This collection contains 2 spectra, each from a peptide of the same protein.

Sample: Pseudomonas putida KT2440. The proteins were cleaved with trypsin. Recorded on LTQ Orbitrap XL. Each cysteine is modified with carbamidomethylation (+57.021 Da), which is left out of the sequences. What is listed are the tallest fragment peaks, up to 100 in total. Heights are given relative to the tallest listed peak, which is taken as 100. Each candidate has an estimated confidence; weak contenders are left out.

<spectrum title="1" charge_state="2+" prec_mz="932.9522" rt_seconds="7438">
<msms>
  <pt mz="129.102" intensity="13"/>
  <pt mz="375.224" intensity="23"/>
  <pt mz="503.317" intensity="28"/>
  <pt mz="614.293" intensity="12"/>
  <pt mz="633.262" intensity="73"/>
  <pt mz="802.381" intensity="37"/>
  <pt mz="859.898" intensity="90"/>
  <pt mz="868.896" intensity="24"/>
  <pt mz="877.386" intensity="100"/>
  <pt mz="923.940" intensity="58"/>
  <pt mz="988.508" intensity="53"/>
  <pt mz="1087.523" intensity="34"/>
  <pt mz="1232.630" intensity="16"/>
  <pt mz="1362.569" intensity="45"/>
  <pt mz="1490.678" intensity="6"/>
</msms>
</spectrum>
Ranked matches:
1. MRTEDMLPICDKLDK | almost certain
Explained peaks: 375.224 (y(3)) | 503.317 (y(4)) | 988.508 (y(8)) | 1232.630 (y(10)) | 633.262 (b(5)) | 877.386 (b(7)) | 1087.523 (b(9)) | 1362.569 (b(11)) | 1490.678 (b(12)) | 802.381 (b(13)^2) | 859.898 (b(14)^2) | 129.102 (y(1)-18) | 923.940 (prec-18^2) | 614.293 (int PICDK)

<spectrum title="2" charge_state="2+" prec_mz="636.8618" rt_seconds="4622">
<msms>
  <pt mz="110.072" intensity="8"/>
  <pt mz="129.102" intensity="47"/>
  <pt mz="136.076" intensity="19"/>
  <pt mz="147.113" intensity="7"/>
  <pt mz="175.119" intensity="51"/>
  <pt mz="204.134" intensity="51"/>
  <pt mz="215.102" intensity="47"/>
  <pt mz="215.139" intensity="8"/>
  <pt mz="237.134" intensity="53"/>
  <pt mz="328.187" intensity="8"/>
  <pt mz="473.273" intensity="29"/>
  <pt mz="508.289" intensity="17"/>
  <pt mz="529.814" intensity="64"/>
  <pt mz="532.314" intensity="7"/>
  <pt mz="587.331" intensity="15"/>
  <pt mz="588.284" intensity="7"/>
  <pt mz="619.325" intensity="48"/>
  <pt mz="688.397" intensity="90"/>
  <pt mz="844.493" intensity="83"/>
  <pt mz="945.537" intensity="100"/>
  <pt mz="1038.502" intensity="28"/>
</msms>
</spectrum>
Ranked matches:
1. VDITGVGVKAEGK | almost certain
Explained peaks: 147.113 (y(1)) | 204.134 (y(2)) | 532.314 (y(5)) | 688.397 (y(7)) | 844.493 (y(9)) | 945.537 (y(10)) | 473.273 (y(10)^2) | 529.814 (y(11)^2) | 587.331 (y(12)^2) | 215.102 (b(2)) | 328.187 (b(3)) | 129.102 (y(1)-18) | 215.139 (int IT)

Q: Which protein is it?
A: Pyruvate carboxylase subunit B (pycB, Q88C37).

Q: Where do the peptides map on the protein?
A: MRTEDMLPICDKLDK (24-38), VDITGVGVKAEGK (484-496).

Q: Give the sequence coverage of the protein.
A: Covered: 28 of 602 residues = 5%.